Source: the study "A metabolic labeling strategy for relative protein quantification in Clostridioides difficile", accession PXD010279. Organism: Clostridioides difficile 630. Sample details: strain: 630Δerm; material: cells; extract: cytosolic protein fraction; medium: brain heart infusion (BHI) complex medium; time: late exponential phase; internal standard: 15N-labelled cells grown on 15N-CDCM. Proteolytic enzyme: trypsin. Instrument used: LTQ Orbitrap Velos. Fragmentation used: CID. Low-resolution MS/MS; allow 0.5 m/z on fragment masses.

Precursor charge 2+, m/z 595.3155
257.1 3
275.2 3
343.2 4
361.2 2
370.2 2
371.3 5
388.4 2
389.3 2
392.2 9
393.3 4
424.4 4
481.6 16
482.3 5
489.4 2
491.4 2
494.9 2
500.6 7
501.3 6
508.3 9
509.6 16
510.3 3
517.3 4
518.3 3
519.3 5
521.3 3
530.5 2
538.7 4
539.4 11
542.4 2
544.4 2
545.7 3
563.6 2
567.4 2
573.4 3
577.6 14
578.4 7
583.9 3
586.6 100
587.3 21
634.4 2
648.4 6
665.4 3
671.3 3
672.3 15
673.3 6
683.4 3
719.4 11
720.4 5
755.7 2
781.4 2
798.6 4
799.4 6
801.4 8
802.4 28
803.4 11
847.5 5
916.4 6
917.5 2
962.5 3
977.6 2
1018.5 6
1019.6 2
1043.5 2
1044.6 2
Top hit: LNDKAMEQLK 99%
Mods: none; Molecular formula: C50H88N14O17S; Error: -0.7 ppm; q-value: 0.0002; Source protein: Peptidase, M24 family (CD630_26130, Q182U6); Location: 146-155; Protein's organism: Clostridioides difficile
Fragment ions: 343.2 is b3, 370.2 is y3-18, 371.3 is y3-17, 388.4 is y3, 481.6 is y8^2+, 517.3 is y4, 542.4 is b5, 586.6 is prec-18^2+, 587.3 is prec-17^2+, 648.4 is y5, 719.4 is y6, 720.4 is y6 isotope, 802.4 is b7, 803.4 is b7 isotope, 847.5 is y7, 962.5 is y8, 1043.5 is b9